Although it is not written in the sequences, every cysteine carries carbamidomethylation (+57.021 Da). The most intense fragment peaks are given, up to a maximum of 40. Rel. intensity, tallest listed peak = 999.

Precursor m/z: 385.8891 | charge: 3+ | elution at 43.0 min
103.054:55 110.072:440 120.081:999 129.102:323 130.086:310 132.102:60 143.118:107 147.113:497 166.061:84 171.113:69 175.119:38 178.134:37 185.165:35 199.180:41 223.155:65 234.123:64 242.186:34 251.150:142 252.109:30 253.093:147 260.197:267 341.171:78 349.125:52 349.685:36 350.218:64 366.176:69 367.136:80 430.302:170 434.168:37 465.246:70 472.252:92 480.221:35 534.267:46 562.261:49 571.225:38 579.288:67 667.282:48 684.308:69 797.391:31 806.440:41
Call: VLHDNFGIIK, firm
Theoretical neutral mass: 1154.6448 Da; Intensity explained: 84%; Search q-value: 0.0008; Neutral mass: 1154.645 Da
Peak identities: 147.113: y1 +K | 260.197: y2 +I | 430.302: y4 +GI | 806.440: y7 +DNF | 472.252: y8 2+ +H | 350.218: b3 +VLH | 465.246: b4 +D | 579.288: b5 +N | 129.102: y1-H2O | 130.086: y1-NH3 | 242.186: y2-H2O | 562.261: b5-NH3 | 185.165: a2 | 143.118: int GI-CO | 171.113: int GI | 223.155: int LH-CO | 251.150: int LH | 253.093: int HD | 366.176: int LHD | 367.136: int HDN | 434.168: int DNFG | 480.221: int LHDN | 110.072: imm H | 120.081: imm F

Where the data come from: Organism of origin: Synechococcus elongatus PCC 7942 = FACHB-805. The study examines how thylakoid membranes and photosynthetic complexes are formed in the cyanobacterium Synechococcus elongatus PCC 7942. Thylakoid biogenesis was modulated by light: cultures were grown 14 days under growth light or high light, then the high-light culture was moved to low light for 5 days. Thylakoid membrane proteomes were compared across these stages by label-free quantification. Sample conditions: strain: PCC 7942; material: isolated thylakoid membranes; genotype: wild type; medium: BG11; treatment: growth light (40 µmol photons m-2 s-1); time: 14 days. Digestion enzyme: trypsin. These spectra were measured on Q Exactive.